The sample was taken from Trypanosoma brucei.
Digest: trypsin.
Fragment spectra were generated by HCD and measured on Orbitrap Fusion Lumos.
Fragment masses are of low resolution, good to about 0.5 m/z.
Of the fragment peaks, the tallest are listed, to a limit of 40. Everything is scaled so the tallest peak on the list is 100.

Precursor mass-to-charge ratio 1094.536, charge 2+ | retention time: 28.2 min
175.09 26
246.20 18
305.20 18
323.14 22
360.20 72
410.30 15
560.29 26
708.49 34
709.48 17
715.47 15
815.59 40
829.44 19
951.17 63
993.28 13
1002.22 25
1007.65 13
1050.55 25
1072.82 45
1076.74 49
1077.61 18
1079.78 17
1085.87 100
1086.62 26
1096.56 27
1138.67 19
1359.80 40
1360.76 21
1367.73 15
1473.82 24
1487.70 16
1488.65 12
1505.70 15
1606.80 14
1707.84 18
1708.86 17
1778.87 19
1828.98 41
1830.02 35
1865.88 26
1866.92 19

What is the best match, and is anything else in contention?
SAEAAERNPIVTQTSTGDNAR
Estimated confidence: very strong, 99%

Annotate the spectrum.
* 175.09 = y1
* 246.20 = y2
* 360.20 = y3
* 1050.55 = y10
* 1359.80 = y13
* 1473.82 = y14
* 815.59 = y15(2+)
* 1830.02 = y17
* 951.17 = y18(2+)
* 715.47 = b7
* 829.44 = b8
* 1138.67 = b11
* 1367.73 = b13
* 1828.98 = b18
* 1007.65 = b20(2+)
* 1085.87 = p-H2O(2+)
* 1360.76 = y13+i

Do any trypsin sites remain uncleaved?
Missed sites: 1, after R7.

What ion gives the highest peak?
m/z: 1085.87 | Ion: p-H2O(2+) | Description: the whole peptide after loss of water

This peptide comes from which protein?
Uncharacterized protein (Tb05.26K5.220, Q57ZW9), residues 317 to 337.

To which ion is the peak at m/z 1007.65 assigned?
Identity of m/z 1007.65: b20(2+) - the first 20 residues (SAEAAERNPIVTQTSTGDNA), charge 2+.